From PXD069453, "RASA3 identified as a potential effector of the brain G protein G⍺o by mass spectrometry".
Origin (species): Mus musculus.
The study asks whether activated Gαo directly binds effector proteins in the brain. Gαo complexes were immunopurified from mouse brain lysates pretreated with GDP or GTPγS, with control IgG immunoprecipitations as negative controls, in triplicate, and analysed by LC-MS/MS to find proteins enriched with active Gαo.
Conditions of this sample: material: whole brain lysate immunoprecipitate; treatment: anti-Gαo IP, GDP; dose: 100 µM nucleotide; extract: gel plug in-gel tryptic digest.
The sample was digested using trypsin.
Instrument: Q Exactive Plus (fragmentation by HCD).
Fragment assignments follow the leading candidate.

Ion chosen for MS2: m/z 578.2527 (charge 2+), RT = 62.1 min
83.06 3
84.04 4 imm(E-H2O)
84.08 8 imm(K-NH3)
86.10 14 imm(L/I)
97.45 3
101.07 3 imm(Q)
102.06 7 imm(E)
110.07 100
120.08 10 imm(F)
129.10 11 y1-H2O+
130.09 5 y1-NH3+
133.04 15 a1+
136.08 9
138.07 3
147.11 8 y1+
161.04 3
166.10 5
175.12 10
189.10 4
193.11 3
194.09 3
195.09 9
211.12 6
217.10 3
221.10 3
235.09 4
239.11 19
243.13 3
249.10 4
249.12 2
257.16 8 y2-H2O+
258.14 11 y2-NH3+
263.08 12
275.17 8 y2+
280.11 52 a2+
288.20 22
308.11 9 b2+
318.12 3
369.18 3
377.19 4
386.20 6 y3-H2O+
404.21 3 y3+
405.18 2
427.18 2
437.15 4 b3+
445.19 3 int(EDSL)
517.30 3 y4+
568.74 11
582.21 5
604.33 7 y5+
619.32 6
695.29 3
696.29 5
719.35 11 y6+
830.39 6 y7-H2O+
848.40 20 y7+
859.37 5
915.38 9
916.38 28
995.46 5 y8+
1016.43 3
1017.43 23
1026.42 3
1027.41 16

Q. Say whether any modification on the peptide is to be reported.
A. Yes. Mods: carbamidomethylation on C1.

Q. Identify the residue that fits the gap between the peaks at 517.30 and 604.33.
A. With a residue mass of 87.03, serine (S) matches the gap of 87.03.

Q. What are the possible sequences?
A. C(cam)FEDSLEQK
Estimated probability: 99%

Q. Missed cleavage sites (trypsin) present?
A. Zero.

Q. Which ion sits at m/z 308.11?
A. m/z 308.11 is assigned as b2+, that is, the first 2 residues (CF), charge 1+.

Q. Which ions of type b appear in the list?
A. b2 and b3.